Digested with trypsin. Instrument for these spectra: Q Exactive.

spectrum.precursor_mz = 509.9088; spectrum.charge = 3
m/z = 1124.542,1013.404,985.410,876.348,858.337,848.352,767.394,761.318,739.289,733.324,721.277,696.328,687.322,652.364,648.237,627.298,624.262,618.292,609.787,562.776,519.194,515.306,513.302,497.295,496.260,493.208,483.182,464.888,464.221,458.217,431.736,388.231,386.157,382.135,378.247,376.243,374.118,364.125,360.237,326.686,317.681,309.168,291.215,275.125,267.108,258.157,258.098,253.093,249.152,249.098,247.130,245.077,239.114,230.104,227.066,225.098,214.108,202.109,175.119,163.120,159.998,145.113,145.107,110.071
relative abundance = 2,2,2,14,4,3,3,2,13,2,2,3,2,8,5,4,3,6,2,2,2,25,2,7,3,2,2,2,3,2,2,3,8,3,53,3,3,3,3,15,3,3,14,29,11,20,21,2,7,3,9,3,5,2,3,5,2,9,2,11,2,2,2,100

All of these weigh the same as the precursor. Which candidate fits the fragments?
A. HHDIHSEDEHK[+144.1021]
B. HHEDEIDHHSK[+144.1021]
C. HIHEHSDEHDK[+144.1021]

The peptide is HHEDEIDHHSK[+144.1021] (B).

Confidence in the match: almost certain, 99%
Interpreted peaks:
ion	m/z
H immonium	110.071
int(HS)	225.098
int(ED-H2O)	227.066
int(HE-CO)	239.114
int(ED)	245.077
a(2)	247.130
int(HE-H2O)	249.098
y(3)-H2O^2	249.152
int(DH)	253.093
y(3)^2	258.157
int(HE)	267.108
b(2)	275.125
y(1)	291.215
y(4)-H2O^2	317.681
y(4)^2	326.686
y(2)-H2O	360.237
int(HED-H2O)	364.125
int(EDE)	374.118
y(2)	378.247
int(HED)	382.135
b(3)-H2O	386.157
y(6)-H2O^2	431.736
y(10)^3	464.221
y(7)-H2O^2	496.260
y(3)-H2O	497.295
y(3)	515.306
b(4)	519.194
y(8)^2	562.776
y(9)-H2O^2	618.292
y(9)^2	627.298
b(5)	648.237
y(4)	652.364
a(6)	733.324
b(6)	761.318
y(5)	767.394
a(7)	848.352
b(7)-H2O	858.337
b(7)	876.348
a(8)	985.410
b(8)	1013.404
y(8)	1124.542